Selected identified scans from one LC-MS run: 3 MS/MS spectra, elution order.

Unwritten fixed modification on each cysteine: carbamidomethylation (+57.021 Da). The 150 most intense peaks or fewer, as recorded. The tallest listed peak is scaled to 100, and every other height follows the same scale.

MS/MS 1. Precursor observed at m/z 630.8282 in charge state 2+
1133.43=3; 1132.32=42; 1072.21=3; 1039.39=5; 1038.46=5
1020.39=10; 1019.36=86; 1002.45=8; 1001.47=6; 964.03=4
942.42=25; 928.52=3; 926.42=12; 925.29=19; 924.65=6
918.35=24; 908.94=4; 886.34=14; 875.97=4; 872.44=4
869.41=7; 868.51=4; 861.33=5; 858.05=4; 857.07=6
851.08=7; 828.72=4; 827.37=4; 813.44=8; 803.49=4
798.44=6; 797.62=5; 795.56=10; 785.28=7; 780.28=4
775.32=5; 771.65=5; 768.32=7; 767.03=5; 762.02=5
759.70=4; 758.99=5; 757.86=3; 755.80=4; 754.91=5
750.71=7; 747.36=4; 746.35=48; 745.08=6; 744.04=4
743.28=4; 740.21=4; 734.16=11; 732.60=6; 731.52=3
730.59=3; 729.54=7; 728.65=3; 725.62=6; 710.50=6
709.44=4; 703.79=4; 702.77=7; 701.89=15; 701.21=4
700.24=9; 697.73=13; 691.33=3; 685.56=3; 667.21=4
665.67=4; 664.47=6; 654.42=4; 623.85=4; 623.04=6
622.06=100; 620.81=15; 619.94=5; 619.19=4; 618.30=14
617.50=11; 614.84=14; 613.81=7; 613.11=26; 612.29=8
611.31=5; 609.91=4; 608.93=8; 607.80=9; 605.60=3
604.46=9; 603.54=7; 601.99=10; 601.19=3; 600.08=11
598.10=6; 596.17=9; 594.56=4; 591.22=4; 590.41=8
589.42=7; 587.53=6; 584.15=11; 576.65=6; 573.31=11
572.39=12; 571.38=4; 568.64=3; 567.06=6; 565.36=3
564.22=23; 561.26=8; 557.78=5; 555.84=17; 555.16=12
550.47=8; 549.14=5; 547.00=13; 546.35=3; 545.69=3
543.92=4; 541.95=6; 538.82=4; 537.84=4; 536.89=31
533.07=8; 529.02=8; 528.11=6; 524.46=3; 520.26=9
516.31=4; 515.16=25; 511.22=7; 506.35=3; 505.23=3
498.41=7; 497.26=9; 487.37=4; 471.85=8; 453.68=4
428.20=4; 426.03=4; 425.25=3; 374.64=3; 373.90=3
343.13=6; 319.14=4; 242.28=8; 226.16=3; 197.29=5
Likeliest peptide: KITGDGKLENAD
Certainty: 0.99
Assigned peaks:
y_7	746.35
y_8	861.33
y_9	918.35
y_10	1019.36
y_11	1132.32
b_3	343.13
b_5	515.16
b_7	700.24
b_8	813.44
b_9	942.42
b_11^2	564.22
b_5-H2O	497.26
b_6-NH3	555.16
b_10-H2O	1038.46
p-H2O^2	622.06
b_5 M+1	516.31
b_7 M+1	701.21
y_7 M+1	747.36
y_10 M+1	1020.39
y_11 M+1	1133.43

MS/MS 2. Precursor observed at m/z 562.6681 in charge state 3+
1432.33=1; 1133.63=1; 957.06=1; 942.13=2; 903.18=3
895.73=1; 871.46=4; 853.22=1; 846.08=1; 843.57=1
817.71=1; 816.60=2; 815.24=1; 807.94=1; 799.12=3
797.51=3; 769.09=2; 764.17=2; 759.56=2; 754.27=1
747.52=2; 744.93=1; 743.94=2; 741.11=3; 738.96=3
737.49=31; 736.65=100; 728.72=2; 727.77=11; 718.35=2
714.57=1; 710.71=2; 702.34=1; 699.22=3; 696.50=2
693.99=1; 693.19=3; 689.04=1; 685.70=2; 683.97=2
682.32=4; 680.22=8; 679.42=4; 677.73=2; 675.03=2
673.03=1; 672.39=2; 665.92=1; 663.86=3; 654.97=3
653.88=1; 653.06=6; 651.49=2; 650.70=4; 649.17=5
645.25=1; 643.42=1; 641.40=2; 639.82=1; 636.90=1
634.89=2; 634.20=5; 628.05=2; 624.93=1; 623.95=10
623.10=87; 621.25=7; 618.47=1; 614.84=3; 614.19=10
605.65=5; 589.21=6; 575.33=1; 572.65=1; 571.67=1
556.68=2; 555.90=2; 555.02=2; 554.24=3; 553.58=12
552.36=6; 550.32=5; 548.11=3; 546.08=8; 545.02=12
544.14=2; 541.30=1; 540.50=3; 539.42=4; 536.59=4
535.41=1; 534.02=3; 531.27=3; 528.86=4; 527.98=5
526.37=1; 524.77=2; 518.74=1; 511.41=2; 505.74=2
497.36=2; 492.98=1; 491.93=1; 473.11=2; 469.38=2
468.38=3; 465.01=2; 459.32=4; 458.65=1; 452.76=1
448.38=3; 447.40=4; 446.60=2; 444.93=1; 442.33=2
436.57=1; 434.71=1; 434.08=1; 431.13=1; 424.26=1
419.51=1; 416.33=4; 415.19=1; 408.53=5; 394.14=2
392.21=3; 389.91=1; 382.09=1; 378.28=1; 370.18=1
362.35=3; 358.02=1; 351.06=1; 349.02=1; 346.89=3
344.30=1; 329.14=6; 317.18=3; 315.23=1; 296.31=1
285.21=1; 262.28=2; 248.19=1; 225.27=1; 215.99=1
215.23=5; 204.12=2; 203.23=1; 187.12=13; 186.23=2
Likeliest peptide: TINIPGVKTGEKVTTK
Certainty: 0.90
Assigned peaks:
y_12^2	623.10
y_13^2	679.42
y_14^2	736.65
b_2	215.23
b_3	329.14
b_4	442.33
b_5	539.42
b_11^2	555.90
a_2	187.12
y_12-H2O^2 or y_12-NH3^2	614.19
y_14-H2O^2 or y_14-NH3^2	727.77

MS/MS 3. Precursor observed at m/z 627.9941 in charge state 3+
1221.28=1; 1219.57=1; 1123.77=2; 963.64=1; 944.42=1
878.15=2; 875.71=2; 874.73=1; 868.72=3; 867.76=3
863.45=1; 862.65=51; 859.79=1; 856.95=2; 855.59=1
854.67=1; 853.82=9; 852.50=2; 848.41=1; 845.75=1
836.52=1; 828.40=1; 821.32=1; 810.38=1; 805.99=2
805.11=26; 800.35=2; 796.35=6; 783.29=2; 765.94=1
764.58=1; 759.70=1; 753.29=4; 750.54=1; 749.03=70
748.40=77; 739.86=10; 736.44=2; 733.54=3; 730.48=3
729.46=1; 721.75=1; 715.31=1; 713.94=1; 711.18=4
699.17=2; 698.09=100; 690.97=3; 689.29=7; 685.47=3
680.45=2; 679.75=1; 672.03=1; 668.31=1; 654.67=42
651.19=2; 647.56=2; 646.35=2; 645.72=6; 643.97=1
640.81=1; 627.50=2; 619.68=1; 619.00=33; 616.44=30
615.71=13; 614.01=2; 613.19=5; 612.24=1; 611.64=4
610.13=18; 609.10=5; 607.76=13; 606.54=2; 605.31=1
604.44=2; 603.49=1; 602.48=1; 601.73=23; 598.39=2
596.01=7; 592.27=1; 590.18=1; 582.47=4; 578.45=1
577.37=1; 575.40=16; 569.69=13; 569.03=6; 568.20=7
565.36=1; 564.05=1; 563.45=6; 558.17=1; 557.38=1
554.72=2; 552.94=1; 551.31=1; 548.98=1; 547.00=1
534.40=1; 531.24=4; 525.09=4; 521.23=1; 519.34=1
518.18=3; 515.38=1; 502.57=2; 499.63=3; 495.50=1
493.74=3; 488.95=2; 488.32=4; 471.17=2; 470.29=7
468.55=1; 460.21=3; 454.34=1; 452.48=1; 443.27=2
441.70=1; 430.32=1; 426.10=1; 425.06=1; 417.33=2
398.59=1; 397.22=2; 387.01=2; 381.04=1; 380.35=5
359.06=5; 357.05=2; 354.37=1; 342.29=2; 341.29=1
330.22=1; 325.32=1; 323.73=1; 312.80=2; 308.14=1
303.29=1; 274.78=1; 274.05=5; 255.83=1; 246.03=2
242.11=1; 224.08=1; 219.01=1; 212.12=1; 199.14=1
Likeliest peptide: GTDLTSATFNDIKTNKR
Certainty: 0.99
Assigned peaks:
y_3	417.33
y_4	518.18
y_6^2	380.35
y_11^2	654.67
y_12^2	698.09
y_13^2	748.40
y_14^2	805.11
y_15^2	862.65
b_3	274.05
b_5	488.32
b_14^2	733.54
b_5-H2O	470.29
y_15-H2O^3 or y_15-NH3^3	569.69
b_6 or y_15^3	575.40
y_10-H2O^2 or b_12-H2O^2	610.13
y_10^2 or b_12^2	619.00
y_13-NH3^2 or y_13-H2O^2	739.86
b_5-H2O M+1	471.17
y_4 M+1	519.34

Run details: The origin of the sample is Lactiplantibacillus plantarum WCFS1. Lactobacillus plantarum WCFS1 wild type and its lgt (prolipoprotein diacylglyceryl transferase) deletion mutant were compared by proteomics of culture supernatant proteins. The aim was to see how loss of lipoprotein acylation changes the secreted proteins, including release of lipoproteins. Sample conditions: strain: WCFS1; material: culture supernatant proteins; medium: chemically defined medium; extract: TCA precipitation, SDS-PAGE gel slices; genotype: lgt deletion mutant; fraction: gel slice 5. Digestion was done with trypsin. For these measurements the instrument was LTQ Orbitrap and fragmentation was done by CID. Fragment m/z values are accurate only to about 0.5.